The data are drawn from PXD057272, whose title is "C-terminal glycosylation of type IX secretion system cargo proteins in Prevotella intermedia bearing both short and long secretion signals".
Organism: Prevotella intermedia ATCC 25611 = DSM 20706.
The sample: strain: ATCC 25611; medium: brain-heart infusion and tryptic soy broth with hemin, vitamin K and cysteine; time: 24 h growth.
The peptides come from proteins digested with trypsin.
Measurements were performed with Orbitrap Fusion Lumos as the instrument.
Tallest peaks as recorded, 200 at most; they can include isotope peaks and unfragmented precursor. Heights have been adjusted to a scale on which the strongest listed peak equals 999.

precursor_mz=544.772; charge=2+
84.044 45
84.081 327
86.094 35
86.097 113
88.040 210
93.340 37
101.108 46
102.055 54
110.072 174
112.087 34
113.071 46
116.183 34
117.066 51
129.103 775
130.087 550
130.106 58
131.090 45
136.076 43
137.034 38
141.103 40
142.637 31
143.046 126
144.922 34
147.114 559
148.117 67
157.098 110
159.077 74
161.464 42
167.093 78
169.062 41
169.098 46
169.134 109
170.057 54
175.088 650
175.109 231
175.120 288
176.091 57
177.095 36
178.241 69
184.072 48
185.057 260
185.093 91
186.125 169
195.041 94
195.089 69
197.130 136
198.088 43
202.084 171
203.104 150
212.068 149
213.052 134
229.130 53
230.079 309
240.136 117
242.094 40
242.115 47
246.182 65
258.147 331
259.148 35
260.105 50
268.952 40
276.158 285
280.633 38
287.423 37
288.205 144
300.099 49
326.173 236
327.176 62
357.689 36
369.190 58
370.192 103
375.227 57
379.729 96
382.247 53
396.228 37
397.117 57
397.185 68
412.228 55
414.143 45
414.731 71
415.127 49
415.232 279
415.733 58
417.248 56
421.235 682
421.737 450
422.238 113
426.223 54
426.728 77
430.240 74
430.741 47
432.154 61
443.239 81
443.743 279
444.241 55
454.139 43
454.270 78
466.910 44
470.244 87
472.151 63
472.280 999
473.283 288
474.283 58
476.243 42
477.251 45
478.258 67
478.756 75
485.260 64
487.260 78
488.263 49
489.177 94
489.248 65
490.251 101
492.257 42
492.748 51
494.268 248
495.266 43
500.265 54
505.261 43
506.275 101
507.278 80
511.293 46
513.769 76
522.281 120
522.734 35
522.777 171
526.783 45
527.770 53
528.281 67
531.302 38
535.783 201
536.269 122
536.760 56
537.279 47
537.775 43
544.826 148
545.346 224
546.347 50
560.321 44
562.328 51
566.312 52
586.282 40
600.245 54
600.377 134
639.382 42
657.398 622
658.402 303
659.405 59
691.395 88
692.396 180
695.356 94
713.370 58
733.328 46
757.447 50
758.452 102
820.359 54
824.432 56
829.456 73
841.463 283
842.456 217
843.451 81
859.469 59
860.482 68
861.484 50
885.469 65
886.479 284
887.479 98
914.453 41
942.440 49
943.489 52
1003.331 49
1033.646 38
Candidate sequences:
  DNW(ox)GKPVEK (confidence 90%)
Modified residues: oxidation on W3; Molecular formula: C48H73N13O16; Share of listed intensity explained: 49%; Precursor neutral mass: 1087.529 Da
Ion assignments: {"84.04": "E-H2O immonium", "84.08": "K-NH3 immonium", "88.04": "a1", "101.11": "K immonium", "102.06": "E immonium", "129.10": "y1-H2O", "130.09": "y1-NH3", "130.11": "y1-H2O iso1", "131.09": "y1-NH3 iso1", "147.11": "y1", "148.12": "y1 iso1", "169.13": "internal-PV-CO", "186.13": "internal-GK", "197.13": "internal-PV", "202.08": "a2", "212.07": "b2-H2O", "213.05": "b2-NH3", "230.08": "b2", "258.15": "y2-H2O", "259.15": "y2-H2O iso1", "260.11": "internal-W(ox)G", "276.16": "y2", "326.17": "internal-PVE", "327.18": "internal-PVE iso1", "375.23": "y3", "382.25": "internal-GKPV", "414.14": "b3-H2O", "415.13": "b3-NH3", "421.24": "y7-H2O++", "421.74": "y7-H2O++ iso1", "422.24": "y7-H2O++ iso2", "430.24": "y7++", "430.74": "y7++ iso1", "432.15": "b3", "454.27": "y4-H2O", "472.15": "b4-NH3", "472.28": "y4", "473.28": "y4 iso1", "474.28": "y4 iso2", "478.26": "y8-H2O++", "478.76": "y8-H2O++ iso1", "487.26": "y8++", "489.18": "b4", "600.25": "b5-NH3", "600.38": "y5", "639.38": "y6-H2O", "657.40": "y6", "658.40": "y6 iso1", "659.41": "y6 iso2", "841.46": "y7-H2O", "859.47": "y7", "942.44": "b8"}